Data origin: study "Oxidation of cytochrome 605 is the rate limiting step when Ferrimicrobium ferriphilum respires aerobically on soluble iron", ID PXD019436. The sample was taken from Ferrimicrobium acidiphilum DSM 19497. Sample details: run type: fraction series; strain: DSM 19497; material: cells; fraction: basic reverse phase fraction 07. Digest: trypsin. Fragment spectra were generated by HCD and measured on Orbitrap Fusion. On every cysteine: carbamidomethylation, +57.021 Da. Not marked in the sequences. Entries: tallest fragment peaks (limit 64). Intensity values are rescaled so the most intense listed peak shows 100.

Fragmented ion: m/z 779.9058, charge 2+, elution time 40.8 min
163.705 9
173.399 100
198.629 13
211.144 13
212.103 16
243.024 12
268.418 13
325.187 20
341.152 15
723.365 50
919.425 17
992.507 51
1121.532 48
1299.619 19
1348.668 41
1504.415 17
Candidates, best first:
* LPNLETEMLEEIK 0.99
PTMs: none
Calculated monoisotopic mass: 1557.7960 Da
Mass error: +0.7 ppm
Bonds covered: 6 of 12
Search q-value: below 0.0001
Taxon: Ferrimicrobium acidiphilum
Specificity: one end was not made by the enzyme
Order not fixed by the main ion series: T6-E11, I12-K13
Assignments: b2 at 211.14, int(PN) at 212.10, b3 at 325.19, y12(2+) at 723.37, y8 at 992.51, y9 at 1121.53, b11 at 1299.62, y11 at 1348.67